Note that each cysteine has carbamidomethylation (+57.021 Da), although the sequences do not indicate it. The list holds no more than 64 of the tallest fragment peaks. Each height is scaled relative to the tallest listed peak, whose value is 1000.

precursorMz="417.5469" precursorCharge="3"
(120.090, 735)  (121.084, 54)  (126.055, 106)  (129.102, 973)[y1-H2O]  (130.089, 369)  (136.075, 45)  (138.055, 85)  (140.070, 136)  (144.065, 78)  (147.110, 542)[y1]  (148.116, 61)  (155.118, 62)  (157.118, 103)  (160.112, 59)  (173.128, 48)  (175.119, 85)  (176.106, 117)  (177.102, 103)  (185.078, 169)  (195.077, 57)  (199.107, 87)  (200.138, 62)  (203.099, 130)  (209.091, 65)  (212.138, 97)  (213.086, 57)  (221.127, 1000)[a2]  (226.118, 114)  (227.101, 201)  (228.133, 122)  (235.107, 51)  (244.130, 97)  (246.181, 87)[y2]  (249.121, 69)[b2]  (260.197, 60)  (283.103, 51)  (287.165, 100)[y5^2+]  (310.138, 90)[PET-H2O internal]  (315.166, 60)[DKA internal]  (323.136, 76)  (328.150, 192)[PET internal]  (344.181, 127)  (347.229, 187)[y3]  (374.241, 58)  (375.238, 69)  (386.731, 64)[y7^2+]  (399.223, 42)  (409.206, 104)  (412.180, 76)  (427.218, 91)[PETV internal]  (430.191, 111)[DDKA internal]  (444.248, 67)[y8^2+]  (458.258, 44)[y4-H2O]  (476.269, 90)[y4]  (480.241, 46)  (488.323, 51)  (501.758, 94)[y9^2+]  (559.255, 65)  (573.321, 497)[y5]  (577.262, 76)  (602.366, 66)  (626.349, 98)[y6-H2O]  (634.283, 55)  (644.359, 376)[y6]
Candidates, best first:
- TFDDKAPETVK - 99%
Modifications: none | From protein: Peptidyl-prolyl cis-trans isomerase B (ppiB, P23869) | Residues: 15-25 | Taxon: Escherichia coli | Measured neutral mass: 1249.619 Da | Residues the ladder does not order: T1-F2

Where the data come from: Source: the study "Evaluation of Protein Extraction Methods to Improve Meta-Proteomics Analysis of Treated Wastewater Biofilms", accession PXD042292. The study compares protein extraction methods for metaproteomics of reclaimed water biofilms. Six methods (B-PER, RIPA, PreOmics, SDS, AllPrep, Urea) were tested on a mixed culture of four bacteria, and the best four were then applied to non-chlorinated and chlorinated treated wastewater effluent biofilms. The protease used was trypsin. Instrument | Q Exactive HF.